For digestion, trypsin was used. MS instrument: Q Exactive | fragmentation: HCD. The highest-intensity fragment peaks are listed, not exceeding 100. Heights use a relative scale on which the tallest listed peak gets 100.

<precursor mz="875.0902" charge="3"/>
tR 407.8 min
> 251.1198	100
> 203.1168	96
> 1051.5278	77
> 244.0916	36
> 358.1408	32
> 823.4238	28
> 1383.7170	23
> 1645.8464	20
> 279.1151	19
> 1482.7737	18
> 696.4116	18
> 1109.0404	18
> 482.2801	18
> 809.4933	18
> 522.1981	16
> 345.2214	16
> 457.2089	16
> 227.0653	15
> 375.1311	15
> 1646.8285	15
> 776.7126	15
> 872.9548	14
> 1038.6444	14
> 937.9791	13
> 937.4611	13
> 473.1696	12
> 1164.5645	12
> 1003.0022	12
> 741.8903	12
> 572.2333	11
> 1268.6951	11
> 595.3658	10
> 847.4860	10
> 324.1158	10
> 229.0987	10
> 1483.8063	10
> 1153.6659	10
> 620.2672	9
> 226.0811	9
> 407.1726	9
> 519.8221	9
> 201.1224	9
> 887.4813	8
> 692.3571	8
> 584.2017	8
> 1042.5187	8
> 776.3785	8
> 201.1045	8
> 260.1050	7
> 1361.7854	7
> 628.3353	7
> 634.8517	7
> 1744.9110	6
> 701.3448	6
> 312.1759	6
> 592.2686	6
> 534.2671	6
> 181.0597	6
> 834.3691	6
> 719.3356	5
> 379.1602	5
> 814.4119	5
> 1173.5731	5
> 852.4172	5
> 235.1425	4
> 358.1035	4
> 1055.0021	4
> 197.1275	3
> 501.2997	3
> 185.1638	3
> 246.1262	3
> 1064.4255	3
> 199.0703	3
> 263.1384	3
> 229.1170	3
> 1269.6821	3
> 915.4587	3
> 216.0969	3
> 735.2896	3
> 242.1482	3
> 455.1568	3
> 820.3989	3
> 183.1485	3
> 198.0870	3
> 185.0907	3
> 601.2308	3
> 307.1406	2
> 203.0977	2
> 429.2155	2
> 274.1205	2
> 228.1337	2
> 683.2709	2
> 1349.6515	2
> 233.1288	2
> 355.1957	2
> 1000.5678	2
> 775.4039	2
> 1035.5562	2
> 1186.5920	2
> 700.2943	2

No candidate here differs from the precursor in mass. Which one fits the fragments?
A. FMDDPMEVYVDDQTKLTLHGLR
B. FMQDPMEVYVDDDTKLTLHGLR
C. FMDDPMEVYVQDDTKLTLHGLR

Option B.

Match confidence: 0.99
Assignments: 345.2214 y3, 482.2801 y4, 595.3658 y5, 696.4116 y6, 809.4933 y7, 1038.6444 y9, 519.8221 y9++, 1153.6659 y10, 1268.6951 y11, 634.8517 y11++, 1383.7170 y12, 692.3571 y12++, 1482.7737 y13, 741.8903 y13++, 1645.8464 y14, 823.4238 y14++, 1744.9110 y15, 872.9548 y15++, 1003.0022 y17++, 1051.5278 y18++, 1109.0404 y19++, 279.1151 b2, 407.1726 b3, 522.1981 b4, 233.1288 y4-NH3++, 814.4119 y14-H2O++, 1042.5187 y18-H2O++, 1164.5645 y20-NH3++, 251.1198 a2, 201.1045 internal PM-CO, 201.1224 internal EV-CO, 216.0969 internal QD-CO, 229.0987 internal PM, 229.1170 internal EV, 235.1425 internal VY-CO, 244.0916 internal QD, 260.1050 internal MQ, 263.1384 internal VY, 358.1408 internal PME, 375.1311 internal MQD, 457.2089 internal PMEV, 473.1696 internal DPME, 620.2672 internal PMEVY, 719.3356 internal PMEVYV